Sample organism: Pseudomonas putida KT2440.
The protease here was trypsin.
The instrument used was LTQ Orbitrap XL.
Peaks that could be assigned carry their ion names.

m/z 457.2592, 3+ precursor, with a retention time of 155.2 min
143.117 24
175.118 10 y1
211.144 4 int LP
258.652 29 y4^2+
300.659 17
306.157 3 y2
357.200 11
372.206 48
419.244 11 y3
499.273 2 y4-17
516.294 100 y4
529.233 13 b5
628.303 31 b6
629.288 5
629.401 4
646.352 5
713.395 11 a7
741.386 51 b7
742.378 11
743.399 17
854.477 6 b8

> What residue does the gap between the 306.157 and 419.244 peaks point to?
The observed gap, 113.087, agrees with the residue mass of leucine or isoleucine (L/I), 113.084.

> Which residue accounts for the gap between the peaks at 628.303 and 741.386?
A difference of 113.083 is observed; it matches leucine or isoleucine (L/I), residue mass 113.084.

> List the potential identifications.
  AGRDEVLLPLMR, near certain

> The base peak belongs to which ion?
m/z 516.294: y4, the last 4 residues (PLMR), charge 1+.

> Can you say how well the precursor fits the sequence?
Compared with the calculated m/z (457.2589), the error amounts to +0.7 ppm.